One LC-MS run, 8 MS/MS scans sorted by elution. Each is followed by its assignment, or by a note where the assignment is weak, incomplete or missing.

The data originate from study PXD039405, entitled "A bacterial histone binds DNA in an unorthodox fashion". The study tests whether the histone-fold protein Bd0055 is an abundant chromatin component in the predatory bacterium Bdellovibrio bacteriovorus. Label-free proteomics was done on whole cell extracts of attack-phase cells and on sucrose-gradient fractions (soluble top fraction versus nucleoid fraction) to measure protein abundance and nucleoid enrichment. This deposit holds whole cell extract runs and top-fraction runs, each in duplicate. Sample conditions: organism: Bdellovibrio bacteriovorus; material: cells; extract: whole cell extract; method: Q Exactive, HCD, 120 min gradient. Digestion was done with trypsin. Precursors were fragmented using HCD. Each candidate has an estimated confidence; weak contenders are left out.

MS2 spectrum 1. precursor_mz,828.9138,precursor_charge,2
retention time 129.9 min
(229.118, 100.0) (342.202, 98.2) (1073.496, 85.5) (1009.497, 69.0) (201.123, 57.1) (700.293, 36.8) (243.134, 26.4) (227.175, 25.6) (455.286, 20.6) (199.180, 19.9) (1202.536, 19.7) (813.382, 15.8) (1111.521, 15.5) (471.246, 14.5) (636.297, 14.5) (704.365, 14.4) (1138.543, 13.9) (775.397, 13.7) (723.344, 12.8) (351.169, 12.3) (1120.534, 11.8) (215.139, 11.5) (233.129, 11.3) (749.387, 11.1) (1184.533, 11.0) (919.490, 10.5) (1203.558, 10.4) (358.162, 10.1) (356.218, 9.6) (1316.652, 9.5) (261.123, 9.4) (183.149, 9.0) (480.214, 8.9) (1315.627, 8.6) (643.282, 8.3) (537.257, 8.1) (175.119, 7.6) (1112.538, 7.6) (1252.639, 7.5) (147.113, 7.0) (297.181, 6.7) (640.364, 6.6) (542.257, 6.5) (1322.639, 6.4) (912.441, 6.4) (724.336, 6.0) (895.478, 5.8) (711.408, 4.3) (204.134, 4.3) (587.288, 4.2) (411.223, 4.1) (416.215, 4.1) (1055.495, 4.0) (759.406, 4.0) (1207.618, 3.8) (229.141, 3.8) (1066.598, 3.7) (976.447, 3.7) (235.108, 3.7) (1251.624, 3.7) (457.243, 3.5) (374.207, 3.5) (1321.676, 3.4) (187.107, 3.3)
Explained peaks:
mz,ion
147.113,y1 +K
204.134,y2 +G
351.169,y3 +M(+15.99)
480.214,y4 +E
643.282,y5 +Y
700.293,y6 +G
813.382,y7 +L
976.447,y8 +Y
1073.496,y9 +P
537.257,y9++
1202.536,y10 +E
1315.627,y11 +L
229.118,b2 +DI
342.202,b3 +L
455.286,b4 +L
187.107,y2-NH3
416.215,y4-CH4SO
636.297,y6-CH4SO
749.387,y7-CH4SO
912.441,y8-CH4SO
1009.497,y9-CH4SO
1055.495,y9-H2O
1138.543,y10-CH4SO
1184.533,y10-H2O
1251.624,y11-CH4SO
201.123,a2
199.180,int(IL-CO)
215.139,int(LE-CO)
227.175,int(IL)
233.129,int(PY-CO)
243.134,int(LE)
261.123,int(PY)
356.218,int(LLE)
374.207,int(PYL)
Likeliest peptide: DILLEPYLGYEM(+15.99)GK
ID confidence: almost certain, 99%
Modifications: oxidation on M12
Formula: C76H117N15O24S
Calculated monoisotopic mass: 1655.8117 Da
Precursor error: +0.8 ppm
Share of listed intensity explained: 76%
Bond coverage: 12 of 13
Protein's organism: Bdellovibrio bacteriovorus

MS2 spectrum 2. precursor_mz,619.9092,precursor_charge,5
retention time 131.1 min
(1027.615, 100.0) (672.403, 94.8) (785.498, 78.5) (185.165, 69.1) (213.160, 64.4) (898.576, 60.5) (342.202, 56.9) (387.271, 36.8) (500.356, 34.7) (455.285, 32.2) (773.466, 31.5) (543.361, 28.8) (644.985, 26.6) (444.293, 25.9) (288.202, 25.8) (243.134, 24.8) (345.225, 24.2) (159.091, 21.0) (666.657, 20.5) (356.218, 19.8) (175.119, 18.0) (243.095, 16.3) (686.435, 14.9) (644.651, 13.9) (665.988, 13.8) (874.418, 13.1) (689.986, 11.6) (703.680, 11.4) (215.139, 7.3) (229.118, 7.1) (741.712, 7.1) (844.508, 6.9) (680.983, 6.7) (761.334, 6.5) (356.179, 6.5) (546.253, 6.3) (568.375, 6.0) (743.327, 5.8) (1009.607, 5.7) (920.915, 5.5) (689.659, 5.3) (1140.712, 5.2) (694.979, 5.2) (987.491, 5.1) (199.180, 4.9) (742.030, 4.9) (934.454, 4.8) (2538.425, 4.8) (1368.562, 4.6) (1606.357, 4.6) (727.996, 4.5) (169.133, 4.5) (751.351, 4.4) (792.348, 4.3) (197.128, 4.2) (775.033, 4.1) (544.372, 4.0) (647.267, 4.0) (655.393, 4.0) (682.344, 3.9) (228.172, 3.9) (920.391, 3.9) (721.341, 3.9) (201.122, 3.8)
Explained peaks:
mz,ion
175.119,y1 +R
288.202,y2 +L
387.271,y3 +V
500.356,y4 +L
686.435,y5 +W
773.466,y6 +S
844.508,y7 +A
546.253,y14+++
665.988,y17+++ +PVY
703.680,y18+++ +L
228.172,b2 +VK
761.334,b7
874.418,b8 +L
987.491,b9 +L
689.659,b18+++
751.351,b20+++ +NA
775.033,b21+++ +A
743.327,b7-H2O
159.091,imm(W)
Likeliest peptide: VKDDSESLLLPVYM(+15.99)GVEHNAASWLVLR plus a calcium ion in place of two protons (+37.947 Da), site not determined
ID confidence: highly likely, 90%
Protein's organism: Bdellovibrio bacteriovorus

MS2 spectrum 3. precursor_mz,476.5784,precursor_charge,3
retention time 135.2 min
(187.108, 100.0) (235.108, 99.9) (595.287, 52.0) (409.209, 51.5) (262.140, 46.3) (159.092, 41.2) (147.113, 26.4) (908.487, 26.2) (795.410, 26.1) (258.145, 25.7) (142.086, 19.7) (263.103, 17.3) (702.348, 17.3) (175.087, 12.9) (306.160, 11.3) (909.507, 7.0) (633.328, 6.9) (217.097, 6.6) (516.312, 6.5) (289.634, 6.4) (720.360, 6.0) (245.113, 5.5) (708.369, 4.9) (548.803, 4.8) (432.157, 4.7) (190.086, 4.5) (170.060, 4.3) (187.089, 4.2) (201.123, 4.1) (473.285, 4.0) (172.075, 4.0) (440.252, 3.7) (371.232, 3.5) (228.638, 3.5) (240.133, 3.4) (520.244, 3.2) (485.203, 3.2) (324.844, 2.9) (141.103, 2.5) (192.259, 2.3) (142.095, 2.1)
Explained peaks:
mz,ion
147.113,y1 +K
262.140,y2 +D
409.209,y3 +F
595.287,y4 +W
708.369,y5 +L
795.410,y6 +S
908.487,y7 +L
263.103,b2 +DF
520.244,b4 +AK(+58.01)
633.328,b5 +L
720.360,b6 +S
245.113,y2-NH3
289.634,y4-NH3++
702.348,b6-H2O
235.108,a2
201.123,int(LS)
258.145,int(AK(+58.01))
371.232,int(AK(+58.01)L)
159.092,imm(W)
Likeliest peptide: DFAK(+58.01)LSLWFDK
ID confidence: more likely than not, 75%

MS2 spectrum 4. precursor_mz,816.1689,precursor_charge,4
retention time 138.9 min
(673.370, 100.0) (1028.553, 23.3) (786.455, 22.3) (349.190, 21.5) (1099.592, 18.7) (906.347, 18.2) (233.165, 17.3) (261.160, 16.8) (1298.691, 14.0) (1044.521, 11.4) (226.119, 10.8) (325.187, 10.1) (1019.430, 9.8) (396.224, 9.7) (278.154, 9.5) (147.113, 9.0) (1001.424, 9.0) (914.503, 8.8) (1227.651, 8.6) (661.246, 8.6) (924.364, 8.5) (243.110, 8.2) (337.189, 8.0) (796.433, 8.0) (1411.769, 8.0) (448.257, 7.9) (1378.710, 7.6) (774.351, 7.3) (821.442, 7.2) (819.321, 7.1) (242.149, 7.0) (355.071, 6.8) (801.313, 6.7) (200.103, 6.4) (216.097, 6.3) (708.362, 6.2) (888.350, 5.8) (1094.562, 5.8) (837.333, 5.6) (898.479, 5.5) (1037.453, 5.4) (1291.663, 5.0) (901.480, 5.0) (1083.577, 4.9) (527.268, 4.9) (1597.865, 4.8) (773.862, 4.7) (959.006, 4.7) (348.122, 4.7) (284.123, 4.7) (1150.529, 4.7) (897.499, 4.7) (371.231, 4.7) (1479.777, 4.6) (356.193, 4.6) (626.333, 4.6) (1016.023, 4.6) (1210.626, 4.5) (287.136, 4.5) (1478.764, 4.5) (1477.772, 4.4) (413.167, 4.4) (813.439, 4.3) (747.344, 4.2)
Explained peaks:
mz,ion
147.113,y1 +K
278.154,y2 +M
349.190,y3 +A
448.257,y4 +V
673.370,y6 +PQ
337.189,y6++
786.455,y7 +L
914.503,y8 +Q
1028.553,y9 +N
1099.592,y10 +A
1227.651,y11 +Q
1298.691,y12 +A
1411.769,y13 +L
1597.865,y15 +SV
837.333,b8
924.364,b9 +S
1037.453,b10 +I
1150.529,b11 +L
1210.626,y11-NH3
284.123,b3-H2O
413.167,b4-H2O
661.246,b6-H2O
819.321,b8-H2O
906.347,b9-H2O
1019.430,b10-H2O
200.103,int(AQ)
216.097,int(NT)
226.119,int(PQ)
242.149,int(LQ)
243.110,int(QN)
287.136,int(NTA)
325.187,int(PQV)
348.122,int(AEM(+15.99))
356.193,int(LQN)
371.231,int(SVLA)
396.224,int(PQVA)
527.268,int(PQVAM)
Likeliest peptide: ETAEM(+15.99)TSASILQNTAVSVLAQANQLPQVAMK via the M+1 peak
ID confidence: almost certain, 99%
Modifications: oxidation on M5
Formula: C137H234N38O49S2
Calculated monoisotopic mass: 3259.6428 Da
Share of listed intensity explained: 70%
Bond coverage: 17 of 30

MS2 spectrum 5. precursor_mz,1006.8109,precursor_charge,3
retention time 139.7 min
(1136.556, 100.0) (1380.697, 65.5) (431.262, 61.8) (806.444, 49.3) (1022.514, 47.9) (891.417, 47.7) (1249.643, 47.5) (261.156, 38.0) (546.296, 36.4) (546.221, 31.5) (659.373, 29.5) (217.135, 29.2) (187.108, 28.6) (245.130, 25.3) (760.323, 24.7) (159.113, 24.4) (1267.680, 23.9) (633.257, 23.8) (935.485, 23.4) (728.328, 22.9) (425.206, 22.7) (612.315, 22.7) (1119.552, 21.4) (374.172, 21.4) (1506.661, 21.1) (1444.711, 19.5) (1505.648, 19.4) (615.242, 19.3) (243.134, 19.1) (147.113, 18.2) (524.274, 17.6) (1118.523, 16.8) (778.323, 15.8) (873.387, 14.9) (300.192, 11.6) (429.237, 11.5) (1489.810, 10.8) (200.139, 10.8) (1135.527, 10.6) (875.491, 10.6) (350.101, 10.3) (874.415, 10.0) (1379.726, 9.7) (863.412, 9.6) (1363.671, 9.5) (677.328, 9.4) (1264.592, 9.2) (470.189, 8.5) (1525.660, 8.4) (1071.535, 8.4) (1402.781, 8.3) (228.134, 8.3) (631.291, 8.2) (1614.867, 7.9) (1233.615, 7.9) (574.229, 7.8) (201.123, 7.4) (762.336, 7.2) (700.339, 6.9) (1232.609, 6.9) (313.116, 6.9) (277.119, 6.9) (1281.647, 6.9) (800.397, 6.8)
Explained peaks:
mz,ion
147.113,y1 +K
261.156,y2 +N
431.262,y4 +GL
546.296,y5 +D
659.373,y6 +L
806.444,y7 +F
935.485,y8 +E
1022.514,y9 +S
1136.556,y10 +N
1249.643,y11 +I
1380.697,y12 +M
187.108,b2 +SV
300.192,b3 +L
429.237,b4 +E
631.291,b6 +SD
778.323,b7 +M(+15.99)
891.417,b8 +L
1135.527,b10 +PF
1264.592,b11 +E
1119.552,y10-NH3
1232.609,y11-NH3
1363.671,y12-NH3
760.323,b7-H2O
873.387,b8-H2O
1071.535,b10-CH4SO
1505.648,b14-H2O
159.113,a2
200.139,int(IN-CO)
201.123,int(SI)
217.135,int(PF-CO)
228.134,int(IN)
243.134,int(LE)
245.130,int(PF)
277.119,int(FE)
350.101,int(SDM(+15.99))
374.172,int(PFE)
546.221,int(PFEGD)
633.257,int(PFEGDS)
1233.615,y11-NH3 isotope
1506.661,b14-H2O isotope
Likeliest peptide: SVLESDM(+15.99)LPFEGDSIMINSEFLDGLNK via the M+2 peak
ID confidence: almost certain, 99%
Modifications: oxidation on M7
Formula: C131H206N30O47S2
Calculated monoisotopic mass: 3015.4093 Da
Share of listed intensity explained: 77%
Bond coverage: 19 of 26
Protein's organism: Bdellovibrio bacteriovorus

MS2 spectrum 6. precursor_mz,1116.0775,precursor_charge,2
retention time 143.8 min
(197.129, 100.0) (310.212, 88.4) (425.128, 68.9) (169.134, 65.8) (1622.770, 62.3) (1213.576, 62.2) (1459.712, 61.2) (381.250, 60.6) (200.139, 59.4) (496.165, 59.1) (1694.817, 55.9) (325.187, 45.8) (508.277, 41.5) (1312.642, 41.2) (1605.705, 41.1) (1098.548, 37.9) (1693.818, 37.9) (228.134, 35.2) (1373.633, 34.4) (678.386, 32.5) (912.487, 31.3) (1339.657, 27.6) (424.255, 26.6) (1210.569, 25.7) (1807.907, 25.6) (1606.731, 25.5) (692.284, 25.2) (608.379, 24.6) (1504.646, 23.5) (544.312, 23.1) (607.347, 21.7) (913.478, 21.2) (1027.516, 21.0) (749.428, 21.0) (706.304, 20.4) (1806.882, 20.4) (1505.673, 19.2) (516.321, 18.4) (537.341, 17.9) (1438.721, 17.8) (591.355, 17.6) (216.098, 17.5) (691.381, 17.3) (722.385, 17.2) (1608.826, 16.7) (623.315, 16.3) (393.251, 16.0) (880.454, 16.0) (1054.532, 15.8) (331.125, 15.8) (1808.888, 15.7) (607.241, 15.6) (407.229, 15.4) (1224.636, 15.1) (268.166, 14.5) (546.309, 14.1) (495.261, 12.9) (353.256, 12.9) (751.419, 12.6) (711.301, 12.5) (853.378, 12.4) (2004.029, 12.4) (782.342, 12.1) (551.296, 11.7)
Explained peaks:
mz,ion
393.251,y3 +FVK
508.277,y4 +D
607.347,y5 +V
678.386,y6 +A
749.428,y7 +A
912.487,y8 +Y
1027.516,y9 +D
1098.548,y10 +A
1213.576,y11 +D
1312.642,y12 +V
1459.712,y13 +F
1622.770,y14 +Y
1693.818,y15 +A
1806.882,y16 +L
228.134,b2 +NL
325.187,b3 +P
424.255,b4 +V
537.341,b5 +L
608.379,b6 +A
407.229,b4-NH3
591.355,b6-NH3
200.139,a2
310.212,int(LPV)
381.250,int(PVLA)
495.261,int(LAYF)
544.312,int(PVLAY)
691.381,int(PVLAYF)
1694.817,y15 isotope
Likeliest peptide: NLPVLAYFVDADYAAVDFVK via the M+1 peak
ID confidence: almost certain, 99%
Modifications: none
Formula: C107H156N22O30
Calculated monoisotopic mass: 2229.1358 Da
Share of listed intensity explained: 53%
Bond coverage: 16 of 19
Protein's organism: Bdellovibrio bacteriovorus

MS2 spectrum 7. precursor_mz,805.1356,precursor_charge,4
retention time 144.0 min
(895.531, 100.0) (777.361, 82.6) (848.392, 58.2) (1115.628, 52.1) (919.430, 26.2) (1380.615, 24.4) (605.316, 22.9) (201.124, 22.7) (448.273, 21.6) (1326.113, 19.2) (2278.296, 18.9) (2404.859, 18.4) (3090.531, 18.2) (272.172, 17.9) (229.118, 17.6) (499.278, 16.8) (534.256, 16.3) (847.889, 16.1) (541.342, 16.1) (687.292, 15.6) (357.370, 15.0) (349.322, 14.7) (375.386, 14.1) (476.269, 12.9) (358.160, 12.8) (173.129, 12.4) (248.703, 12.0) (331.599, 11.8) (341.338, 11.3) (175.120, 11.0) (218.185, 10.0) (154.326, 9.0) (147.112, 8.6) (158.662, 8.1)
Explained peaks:
mz,ion
175.120,y1 +R
476.269,y4 +VAM
605.316,y5 +E
777.361,y7 +GD
848.392,y8 +A
919.430,y9 +A
1380.615,y14
534.256,b5
358.160,int(DLE)
Likeliest peptide: AALYDISENGLAFDLELAEGGFAAGDEVAMR via the M+2 peak
ID confidence: about even, 55%
Other candidates: AALYDISEN(+0.98)GLAFDLELAEGGFAAGDEVAMR via the M+1 peak (less likely, 30%)
A deamidated peptide is hard to tell from a heavier isotope of the unmodified one.
Protein's organism: Bdellovibrio bacteriovorus

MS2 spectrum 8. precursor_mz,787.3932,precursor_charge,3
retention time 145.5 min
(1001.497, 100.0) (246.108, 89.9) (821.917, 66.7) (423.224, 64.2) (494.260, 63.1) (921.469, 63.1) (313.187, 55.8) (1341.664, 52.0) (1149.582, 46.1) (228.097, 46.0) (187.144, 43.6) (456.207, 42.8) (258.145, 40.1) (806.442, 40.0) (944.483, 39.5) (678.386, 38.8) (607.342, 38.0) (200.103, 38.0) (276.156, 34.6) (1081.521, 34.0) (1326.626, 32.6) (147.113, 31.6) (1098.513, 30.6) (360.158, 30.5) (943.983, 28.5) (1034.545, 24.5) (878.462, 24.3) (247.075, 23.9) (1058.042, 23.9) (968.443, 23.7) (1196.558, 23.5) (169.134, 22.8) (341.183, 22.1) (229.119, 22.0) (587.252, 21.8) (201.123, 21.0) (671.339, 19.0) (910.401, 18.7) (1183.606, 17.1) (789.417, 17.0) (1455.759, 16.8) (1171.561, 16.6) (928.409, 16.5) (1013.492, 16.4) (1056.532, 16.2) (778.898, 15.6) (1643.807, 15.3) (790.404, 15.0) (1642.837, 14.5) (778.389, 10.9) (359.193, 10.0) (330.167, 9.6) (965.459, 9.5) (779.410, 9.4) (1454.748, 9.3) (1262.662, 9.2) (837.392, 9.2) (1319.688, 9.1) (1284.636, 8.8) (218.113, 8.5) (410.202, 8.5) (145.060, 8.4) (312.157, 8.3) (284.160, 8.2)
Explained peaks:
mz,ion
147.113,y1 +K
276.156,y2 +E
423.224,y3 +F
494.260,y4 +A
607.342,y5 +L
678.386,y6 +A
806.442,y7 +Q
921.469,y8 +D
1034.545,y9 +L
1171.561,y10 +D(+21.98)
1284.636,y11 +L
1341.664,y12 +G
671.339,y12++
1454.748,y13 +L
1642.837,y15 +ST
821.917,y15++
878.462,y16++ +I
943.983,y17++ +M
1001.497,y18++ +D
1058.042,y19++ +I
145.060,b2 +SG
246.108,b3 +T
359.193,b4 +I
1326.626,b13
258.145,y2-H2O
789.417,y7-NH3
228.097,b3-H2O
341.183,b4-H2O
456.207,b5-H2O
587.252,b6-H2O
218.113,a3
200.103,int(QA)
201.123,int(IS)
229.119,int(ID)
247.075,int(DM)
312.157,int(TID-H2O)
313.187,int(QAL)
330.167,int(TID)
360.158,int(IDM)
944.483,y17++ isotope
Likeliest peptide: SGTIDMISTLGLDLDQALAFEK + a sodium ion in place of a proton (+21.982 Da) (site open)
ID confidence: highly likely, 90%
Protein's organism: Bdellovibrio bacteriovorus